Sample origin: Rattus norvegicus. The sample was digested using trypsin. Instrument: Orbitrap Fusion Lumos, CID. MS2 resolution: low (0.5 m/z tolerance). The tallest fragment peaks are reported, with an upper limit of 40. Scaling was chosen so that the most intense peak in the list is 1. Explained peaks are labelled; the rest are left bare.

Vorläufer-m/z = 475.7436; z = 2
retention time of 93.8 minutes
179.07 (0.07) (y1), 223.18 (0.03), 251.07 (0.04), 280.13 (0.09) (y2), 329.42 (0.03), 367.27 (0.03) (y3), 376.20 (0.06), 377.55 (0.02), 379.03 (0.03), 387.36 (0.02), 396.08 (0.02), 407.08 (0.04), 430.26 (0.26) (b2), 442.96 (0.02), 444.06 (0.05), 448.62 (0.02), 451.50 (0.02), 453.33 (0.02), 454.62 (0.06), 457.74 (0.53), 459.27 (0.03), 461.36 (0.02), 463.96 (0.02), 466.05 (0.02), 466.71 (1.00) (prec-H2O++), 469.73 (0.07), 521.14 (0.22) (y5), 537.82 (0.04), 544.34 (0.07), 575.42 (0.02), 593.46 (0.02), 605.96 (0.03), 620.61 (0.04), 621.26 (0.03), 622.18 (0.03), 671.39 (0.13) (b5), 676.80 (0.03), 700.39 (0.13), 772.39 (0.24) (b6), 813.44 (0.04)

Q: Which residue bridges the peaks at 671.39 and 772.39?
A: The residue matching the gap of 101.00 is threonine (T), residue mass 101.05.

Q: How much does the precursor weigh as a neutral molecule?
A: Computed: 949.473 Da. Method: (m/z − 1.00728) × 2.

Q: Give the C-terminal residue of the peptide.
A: C, that is, cysteine.

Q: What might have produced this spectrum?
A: (tmt)-VTPGSTC(cam) (95%)

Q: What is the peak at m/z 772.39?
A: The peak at m/z 772.39 comes from b6, that is, the first 6 residues (VTPGST), charge 1+.

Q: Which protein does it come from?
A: Alcohol dehydrogenase 6 (Adh6, Q5XI95), residues 190 to 196 (shared; other genes: 4).

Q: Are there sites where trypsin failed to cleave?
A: The peptide contains none.